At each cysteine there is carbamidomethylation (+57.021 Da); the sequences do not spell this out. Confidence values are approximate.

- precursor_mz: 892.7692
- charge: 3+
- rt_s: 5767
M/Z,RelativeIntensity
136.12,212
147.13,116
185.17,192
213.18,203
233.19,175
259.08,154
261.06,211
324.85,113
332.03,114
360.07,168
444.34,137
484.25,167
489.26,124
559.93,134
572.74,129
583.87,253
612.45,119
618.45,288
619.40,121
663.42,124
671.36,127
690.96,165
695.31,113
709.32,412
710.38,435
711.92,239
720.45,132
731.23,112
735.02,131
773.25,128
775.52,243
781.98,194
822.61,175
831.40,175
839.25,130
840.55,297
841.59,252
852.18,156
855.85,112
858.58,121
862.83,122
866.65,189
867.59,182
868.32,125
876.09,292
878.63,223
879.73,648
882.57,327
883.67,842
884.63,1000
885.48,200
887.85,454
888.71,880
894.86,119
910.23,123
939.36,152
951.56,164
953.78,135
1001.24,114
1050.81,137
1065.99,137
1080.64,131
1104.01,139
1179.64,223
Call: IVFFTSEDAVQPYVEELPYCAAK (99%)
Mass error: +1.1 ppm; Share of listed intensity explained: 19%; Cleavages seen: 12 of 22; Measured neutral mass: 2675.286 Da
Explained peaks:
147.13 → y1
612.45 → y5
709.32 → y6
822.61 → y7
951.56 → y8
1080.64 → y9
1179.64 → y10
720.45 → y12++
213.18 → b2
360.07 → b3
695.31 → b6
939.36 → b8
489.26 → b4-H2O
185.17 → a2
136.12 → immonium Y

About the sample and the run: The sample material stems from Methylorubrum extorquens PA1. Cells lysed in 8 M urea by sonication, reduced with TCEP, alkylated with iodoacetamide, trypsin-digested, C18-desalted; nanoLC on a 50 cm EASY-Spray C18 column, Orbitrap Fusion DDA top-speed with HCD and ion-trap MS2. Conditions of this sample: strain: PA1; material: bacterial cells; setting: in planta (Arabidopsis thaliana phyllosphere). Protein cleavage by trypsin. Instrument: Orbitrap Fusion, HCD. Fragment m/z values are accurate only to about 0.5.